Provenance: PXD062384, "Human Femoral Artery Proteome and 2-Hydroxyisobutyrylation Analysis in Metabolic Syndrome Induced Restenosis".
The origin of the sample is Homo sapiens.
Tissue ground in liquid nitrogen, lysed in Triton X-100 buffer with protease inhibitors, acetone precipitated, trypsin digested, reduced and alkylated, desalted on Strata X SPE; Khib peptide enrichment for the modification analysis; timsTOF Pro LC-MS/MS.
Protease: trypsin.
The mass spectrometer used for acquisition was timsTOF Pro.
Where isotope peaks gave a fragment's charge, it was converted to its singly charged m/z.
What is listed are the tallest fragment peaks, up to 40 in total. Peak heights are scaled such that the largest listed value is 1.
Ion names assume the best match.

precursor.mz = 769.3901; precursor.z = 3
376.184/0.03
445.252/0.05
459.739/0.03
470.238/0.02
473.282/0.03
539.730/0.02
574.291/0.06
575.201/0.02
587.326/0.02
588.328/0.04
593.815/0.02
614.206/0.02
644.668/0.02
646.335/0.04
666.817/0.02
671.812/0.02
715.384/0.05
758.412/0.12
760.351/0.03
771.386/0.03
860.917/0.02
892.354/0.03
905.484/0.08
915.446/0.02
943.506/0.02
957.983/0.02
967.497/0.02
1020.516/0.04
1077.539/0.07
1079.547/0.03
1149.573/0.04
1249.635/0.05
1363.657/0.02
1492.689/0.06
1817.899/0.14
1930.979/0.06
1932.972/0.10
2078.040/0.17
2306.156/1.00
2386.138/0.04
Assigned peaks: 473.282 (y4), 587.326 (y5), 715.384 (y6), 943.506 (y8), 760.351 (y13^2), 1817.899 (y16), 1930.979 (y17), 2078.040 (y18), 376.184 (b3), 1363.657 (b12), 1492.689 (b13), 2306.156 (precursor)
Candidate: VEFLLNAHSSKDEVQNAVQR + a sodium ion in place of a proton (+21.982 Da) (site open) 0.40 or another sequence or form 0.60
Precursor neutral mass: 2305.148 Da